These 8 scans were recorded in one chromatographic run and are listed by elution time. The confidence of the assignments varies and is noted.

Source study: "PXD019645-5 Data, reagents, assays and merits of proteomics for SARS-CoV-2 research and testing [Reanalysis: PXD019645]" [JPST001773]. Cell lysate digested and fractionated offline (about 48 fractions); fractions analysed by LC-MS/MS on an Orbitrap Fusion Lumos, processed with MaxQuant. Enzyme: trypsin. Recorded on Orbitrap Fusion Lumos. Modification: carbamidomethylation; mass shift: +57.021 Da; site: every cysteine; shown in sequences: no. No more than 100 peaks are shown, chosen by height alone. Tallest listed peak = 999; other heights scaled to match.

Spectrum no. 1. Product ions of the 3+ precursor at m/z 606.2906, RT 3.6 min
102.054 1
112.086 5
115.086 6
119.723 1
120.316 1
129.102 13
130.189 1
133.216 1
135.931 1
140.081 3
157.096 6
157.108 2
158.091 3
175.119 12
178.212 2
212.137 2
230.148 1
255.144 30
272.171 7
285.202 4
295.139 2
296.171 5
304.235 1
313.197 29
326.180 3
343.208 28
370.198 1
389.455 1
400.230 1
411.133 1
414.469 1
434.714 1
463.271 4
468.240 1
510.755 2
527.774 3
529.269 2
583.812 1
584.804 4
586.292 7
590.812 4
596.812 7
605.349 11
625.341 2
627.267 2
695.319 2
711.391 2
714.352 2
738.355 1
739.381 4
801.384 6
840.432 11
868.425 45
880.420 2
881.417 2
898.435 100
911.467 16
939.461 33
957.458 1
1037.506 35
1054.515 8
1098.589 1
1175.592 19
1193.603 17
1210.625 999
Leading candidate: not identified

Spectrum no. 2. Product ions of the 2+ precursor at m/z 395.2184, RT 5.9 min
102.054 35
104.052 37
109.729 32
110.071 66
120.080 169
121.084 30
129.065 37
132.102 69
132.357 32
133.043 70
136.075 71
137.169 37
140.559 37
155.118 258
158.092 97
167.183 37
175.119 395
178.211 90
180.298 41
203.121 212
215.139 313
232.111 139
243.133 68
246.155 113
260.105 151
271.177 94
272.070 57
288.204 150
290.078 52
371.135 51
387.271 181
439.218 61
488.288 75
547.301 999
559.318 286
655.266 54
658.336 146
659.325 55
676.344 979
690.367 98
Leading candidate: unidentified

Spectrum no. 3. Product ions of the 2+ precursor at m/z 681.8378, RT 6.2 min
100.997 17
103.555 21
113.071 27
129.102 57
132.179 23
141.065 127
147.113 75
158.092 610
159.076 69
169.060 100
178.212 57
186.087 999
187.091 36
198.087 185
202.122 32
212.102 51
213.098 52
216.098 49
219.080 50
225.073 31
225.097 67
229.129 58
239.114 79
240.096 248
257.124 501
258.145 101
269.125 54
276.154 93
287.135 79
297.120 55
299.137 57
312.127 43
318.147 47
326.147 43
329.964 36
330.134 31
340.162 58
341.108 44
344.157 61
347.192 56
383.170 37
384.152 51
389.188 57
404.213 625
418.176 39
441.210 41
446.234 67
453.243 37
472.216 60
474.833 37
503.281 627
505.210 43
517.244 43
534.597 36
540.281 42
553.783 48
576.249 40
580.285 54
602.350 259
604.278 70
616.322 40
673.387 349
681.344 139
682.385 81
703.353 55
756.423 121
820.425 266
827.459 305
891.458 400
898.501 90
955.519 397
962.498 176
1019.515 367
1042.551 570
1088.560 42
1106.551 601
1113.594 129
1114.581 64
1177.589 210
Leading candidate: no reliable match

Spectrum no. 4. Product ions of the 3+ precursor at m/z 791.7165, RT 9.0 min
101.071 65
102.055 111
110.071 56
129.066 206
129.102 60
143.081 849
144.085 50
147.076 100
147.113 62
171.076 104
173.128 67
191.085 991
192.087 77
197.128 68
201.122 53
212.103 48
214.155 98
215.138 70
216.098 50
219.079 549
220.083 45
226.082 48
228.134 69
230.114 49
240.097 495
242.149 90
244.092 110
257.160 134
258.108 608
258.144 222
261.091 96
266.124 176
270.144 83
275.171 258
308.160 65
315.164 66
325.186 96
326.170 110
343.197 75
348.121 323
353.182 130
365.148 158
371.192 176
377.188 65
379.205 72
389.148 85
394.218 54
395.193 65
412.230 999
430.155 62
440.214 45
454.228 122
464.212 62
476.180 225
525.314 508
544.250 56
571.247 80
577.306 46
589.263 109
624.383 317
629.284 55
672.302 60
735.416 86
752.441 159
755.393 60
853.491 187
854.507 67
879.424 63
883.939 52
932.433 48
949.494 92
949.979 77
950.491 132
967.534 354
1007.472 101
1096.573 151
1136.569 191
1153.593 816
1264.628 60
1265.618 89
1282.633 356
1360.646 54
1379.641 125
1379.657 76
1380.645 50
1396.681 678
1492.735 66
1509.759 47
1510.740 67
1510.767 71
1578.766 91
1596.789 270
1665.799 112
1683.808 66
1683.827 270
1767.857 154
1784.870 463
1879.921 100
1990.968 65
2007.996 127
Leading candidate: no reliable match

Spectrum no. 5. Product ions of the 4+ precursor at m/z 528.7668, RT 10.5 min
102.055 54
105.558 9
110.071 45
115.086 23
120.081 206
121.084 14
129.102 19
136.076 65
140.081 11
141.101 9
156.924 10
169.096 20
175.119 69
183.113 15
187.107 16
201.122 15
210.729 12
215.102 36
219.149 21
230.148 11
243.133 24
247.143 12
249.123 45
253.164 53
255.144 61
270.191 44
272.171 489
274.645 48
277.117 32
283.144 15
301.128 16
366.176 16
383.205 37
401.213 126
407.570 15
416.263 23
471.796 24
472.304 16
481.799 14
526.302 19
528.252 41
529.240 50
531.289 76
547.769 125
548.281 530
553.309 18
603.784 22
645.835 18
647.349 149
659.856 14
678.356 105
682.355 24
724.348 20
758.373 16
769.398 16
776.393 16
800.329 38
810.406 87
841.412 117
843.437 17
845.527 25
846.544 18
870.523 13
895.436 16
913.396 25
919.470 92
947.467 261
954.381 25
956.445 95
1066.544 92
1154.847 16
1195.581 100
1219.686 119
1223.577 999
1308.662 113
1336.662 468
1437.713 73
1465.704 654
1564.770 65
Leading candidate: none found

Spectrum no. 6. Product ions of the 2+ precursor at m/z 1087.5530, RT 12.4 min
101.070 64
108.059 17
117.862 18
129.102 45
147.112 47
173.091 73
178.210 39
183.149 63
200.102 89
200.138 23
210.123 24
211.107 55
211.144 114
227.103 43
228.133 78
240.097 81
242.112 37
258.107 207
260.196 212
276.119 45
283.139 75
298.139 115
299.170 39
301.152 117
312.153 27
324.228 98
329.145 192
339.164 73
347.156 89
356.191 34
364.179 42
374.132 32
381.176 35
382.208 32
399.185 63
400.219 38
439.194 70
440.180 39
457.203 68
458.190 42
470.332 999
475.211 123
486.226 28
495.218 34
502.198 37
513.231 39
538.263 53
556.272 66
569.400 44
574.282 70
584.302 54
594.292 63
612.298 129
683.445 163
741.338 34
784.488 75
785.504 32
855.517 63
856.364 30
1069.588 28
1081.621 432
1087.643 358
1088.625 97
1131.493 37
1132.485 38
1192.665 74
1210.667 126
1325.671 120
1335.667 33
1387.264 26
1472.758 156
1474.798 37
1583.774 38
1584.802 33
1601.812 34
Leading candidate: unassigned

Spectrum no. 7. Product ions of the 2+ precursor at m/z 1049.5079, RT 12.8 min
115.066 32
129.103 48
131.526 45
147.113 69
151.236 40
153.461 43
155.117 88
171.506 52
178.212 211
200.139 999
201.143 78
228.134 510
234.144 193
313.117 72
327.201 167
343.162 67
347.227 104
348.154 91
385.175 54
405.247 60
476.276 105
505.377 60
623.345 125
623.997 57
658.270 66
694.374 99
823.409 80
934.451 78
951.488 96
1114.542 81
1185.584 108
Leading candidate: not identified

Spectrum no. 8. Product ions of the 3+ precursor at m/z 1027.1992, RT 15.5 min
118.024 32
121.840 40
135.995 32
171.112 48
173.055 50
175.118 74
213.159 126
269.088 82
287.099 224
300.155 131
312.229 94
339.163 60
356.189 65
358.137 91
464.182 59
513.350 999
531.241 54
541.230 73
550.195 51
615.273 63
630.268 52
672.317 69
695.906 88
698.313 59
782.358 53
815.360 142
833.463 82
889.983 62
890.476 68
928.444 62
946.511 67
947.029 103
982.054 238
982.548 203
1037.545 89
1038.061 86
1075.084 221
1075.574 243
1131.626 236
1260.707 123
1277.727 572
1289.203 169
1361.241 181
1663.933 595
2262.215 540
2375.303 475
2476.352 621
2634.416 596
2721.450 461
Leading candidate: none found